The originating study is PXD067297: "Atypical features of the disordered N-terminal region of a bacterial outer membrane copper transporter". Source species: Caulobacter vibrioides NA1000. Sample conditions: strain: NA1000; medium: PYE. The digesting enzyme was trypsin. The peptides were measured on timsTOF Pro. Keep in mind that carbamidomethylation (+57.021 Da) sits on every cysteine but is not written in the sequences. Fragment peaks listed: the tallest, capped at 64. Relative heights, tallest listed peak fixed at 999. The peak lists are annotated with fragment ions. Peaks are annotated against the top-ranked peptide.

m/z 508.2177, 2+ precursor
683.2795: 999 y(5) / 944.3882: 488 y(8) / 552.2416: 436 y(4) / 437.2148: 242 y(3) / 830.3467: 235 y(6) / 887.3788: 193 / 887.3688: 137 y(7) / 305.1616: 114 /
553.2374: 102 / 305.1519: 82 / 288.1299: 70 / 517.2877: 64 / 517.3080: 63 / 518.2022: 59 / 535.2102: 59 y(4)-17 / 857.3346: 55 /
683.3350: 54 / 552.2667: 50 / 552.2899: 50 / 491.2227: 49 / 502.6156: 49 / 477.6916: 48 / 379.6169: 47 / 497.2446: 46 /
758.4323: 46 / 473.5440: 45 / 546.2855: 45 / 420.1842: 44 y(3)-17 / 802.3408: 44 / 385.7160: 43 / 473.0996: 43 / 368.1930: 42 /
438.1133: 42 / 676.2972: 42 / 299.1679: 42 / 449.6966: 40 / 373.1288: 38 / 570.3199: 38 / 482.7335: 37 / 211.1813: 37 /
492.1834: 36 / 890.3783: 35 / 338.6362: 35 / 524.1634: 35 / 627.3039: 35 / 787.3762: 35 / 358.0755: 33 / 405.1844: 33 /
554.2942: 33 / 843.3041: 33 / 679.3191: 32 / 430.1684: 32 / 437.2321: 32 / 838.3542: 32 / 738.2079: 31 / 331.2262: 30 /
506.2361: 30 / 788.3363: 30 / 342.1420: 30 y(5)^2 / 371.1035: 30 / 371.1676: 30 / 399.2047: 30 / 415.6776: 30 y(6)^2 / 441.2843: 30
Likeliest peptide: AGGFMDFDR (firm)
Modifications: none; Theoretical neutral mass: 1014.4229 Da; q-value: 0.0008; Protein match: Large ribosomal subunit protein uL1 (rplA, B8H0P3); Position in protein: 103-111; Organism: Caulobacter vibrioides; Cleavage: one end was not made by the enzyme